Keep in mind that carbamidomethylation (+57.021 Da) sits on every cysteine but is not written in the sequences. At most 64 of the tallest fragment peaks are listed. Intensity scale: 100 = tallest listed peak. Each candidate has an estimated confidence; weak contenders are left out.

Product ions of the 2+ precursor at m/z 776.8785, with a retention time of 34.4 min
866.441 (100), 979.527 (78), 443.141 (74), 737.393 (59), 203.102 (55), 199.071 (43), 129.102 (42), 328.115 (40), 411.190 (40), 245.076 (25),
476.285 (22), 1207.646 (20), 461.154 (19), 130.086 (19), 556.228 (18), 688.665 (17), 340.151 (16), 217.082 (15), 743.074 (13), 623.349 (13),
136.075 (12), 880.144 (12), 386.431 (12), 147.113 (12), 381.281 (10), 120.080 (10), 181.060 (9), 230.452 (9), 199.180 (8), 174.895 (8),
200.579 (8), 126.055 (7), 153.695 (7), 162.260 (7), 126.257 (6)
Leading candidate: ESEDLLENFSNKK (99%)
Chemical formula: C66H105N17O26
Calculated mass: 1551.7417 Da
Error: +0.5 ppm
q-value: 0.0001
Protein: Sensor histidine kinase FlgS (flgS, O25026)
Residues: 46-58
Organism: Helicobacter pylori
Peaks accounted for: immonium F = 120.080, y1-H2O = 129.102, y1-NH3 = 130.086, y1 = 147.113, b2-H2O = 199.071, b2 = 217.082, internal ED = 245.076, b3-H2O = 328.115, b4-H2O = 443.141, b4 = 461.154, y4 = 476.285, b5-H2O = 556.228, y5 = 623.349, y6 = 737.393, y7 = 866.441, y8 = 979.527, y10 = 1207.646

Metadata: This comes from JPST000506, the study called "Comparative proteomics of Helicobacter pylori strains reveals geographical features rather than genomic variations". Sample details: organism: Helicobacter pylori. Peptides were produced with trypsin as the protease.